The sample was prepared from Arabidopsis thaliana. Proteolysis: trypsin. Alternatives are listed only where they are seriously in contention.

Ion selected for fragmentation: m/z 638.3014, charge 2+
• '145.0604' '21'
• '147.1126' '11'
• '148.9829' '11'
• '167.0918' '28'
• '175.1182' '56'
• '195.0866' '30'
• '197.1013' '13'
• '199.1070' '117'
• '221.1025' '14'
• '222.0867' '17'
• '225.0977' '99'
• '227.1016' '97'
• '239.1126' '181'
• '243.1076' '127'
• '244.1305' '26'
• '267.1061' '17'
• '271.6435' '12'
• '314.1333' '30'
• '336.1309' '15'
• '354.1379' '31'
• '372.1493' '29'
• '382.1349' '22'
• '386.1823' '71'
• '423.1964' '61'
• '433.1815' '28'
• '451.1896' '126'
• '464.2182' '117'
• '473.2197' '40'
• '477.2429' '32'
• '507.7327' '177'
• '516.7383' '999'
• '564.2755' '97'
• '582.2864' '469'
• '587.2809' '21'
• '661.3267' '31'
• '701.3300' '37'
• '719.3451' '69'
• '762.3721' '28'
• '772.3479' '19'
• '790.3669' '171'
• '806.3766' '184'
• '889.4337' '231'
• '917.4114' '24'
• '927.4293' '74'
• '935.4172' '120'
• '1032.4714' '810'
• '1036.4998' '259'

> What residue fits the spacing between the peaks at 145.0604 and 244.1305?
The separation is 99.0701, consistent with valine (V) at residue mass 99.0684.

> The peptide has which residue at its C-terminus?
Serine (S).

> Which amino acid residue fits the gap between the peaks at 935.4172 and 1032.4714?
The spacing of 97.0542 matches proline (P), whose residue mass is 97.0528.

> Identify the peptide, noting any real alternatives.
SGVPESHPLEHS (confidence 0.99)

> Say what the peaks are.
[(243.1076, "y2"), (372.1493, "y3"), (582.2864, "y5"), (719.3451, "y6"), (806.3766, "y7"), (935.4172, "y8"), (1032.4714, "y9"), (516.7383, "y9^2+"), (145.0604, "b2"), (244.1305, "b3"), (225.0977, "y2-H2O"), (354.1379, "y3-H2O"), (564.2755, "y5-H2O"), (701.3300, "y6-H2O"), (917.4114, "y8-H2O"), (507.7327, "y9-H2O^2+"), (199.1070, "internal PE-CO"), (227.1016, "internal PE"), (239.1126, "internal EH-CO"), (267.1061, "internal EH"), (314.1333, "internal PES"), (451.1896, "internal PESH"), (477.2429, "internal HPLE"), (661.3267, "internal PESHPL")]